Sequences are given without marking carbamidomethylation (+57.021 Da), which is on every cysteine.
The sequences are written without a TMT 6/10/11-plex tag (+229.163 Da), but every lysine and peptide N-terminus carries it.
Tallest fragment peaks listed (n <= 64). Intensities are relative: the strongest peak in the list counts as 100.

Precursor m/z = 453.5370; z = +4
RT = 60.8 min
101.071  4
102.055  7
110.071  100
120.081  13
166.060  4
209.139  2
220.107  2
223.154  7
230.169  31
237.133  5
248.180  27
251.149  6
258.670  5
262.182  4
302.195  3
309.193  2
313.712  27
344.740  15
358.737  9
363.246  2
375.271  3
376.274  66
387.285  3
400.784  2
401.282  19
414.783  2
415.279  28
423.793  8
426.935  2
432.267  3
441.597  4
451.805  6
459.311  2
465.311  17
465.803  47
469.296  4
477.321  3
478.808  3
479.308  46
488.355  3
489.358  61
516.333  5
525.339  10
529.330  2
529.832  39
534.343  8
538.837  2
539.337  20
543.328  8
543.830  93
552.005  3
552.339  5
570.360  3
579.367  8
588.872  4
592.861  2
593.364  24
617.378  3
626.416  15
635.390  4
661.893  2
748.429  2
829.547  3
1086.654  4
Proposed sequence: TKIEFVTGTK
ID confidence: 99%
Not ruled out: n/a
Chemical formula: C75[13C]12H146N15[15N]3O22
Mass error: +0.9 ppm
Backbone bonds with an ion: 8 of 9
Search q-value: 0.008
Residues whose order the peaks leave open: T1-K2
Peaks accounted for:
102.055	immonium E
120.081	immonium F
230.169	tag ion
258.670	y3-18^2
309.193	y4-18^2
344.740	b2^2
376.274	y1
401.282	b3^2
459.311	y2-18
465.803	b4^2
477.321	y2
516.333	y3-18
534.343	y3
539.337	b5^2
588.872	b6^2
617.378	y4-18
635.390	y4

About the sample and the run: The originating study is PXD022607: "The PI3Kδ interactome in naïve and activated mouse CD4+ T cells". Taxonomy: Mus musculus. Cleaved with trypsin. MS2 spectra: HCD, acquired on Q Exactive Plus.